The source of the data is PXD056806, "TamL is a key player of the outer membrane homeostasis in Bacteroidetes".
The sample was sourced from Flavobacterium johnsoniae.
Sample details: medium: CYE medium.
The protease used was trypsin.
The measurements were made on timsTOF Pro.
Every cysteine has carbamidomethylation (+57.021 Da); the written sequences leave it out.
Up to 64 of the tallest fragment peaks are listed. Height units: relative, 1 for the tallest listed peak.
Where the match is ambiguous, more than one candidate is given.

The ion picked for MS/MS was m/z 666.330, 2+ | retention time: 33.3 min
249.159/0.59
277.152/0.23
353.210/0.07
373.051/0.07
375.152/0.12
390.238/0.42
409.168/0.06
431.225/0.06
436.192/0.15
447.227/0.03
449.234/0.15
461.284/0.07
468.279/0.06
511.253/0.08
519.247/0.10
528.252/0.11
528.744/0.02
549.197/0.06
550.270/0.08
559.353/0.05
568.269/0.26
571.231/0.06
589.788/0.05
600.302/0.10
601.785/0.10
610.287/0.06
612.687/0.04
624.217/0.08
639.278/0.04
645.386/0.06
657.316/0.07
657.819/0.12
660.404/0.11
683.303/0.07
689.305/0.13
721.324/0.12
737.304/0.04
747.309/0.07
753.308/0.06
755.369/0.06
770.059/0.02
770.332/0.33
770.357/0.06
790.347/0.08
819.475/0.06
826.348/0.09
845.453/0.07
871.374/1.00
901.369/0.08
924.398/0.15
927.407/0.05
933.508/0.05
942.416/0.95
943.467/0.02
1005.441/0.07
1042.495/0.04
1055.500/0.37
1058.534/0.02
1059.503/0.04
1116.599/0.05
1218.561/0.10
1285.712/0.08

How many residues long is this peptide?
It contains 12 residues.

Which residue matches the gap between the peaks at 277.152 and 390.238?
Spacing 113.086 -> leucine or isoleucine (L/I), residue mass 113.084.

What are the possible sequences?
IYIATSDYNSGK
Conf.: high, 99%

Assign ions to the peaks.
a2 (249.159); b2 (277.152); int ATSD (375.152); b3 (390.238); y8²⁺ (436.192); y10-H2O²⁺ (519.247); y10²⁺ (528.252); y5 (568.269); prec-H2O²⁺ (657.316); prec-NH3²⁺ (657.819); y6 (683.303); y7-NH3 (753.308); y7 (770.332); y8 (871.374); y9-H2O (924.398); y9 (942.416); y10 (1055.500); y11 (1218.561)

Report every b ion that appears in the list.
b2 and b3.

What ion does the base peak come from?
Assignment for m/z 871.374: y8, i.e. the last 8 residues (TSDYNSGK), charge 1+.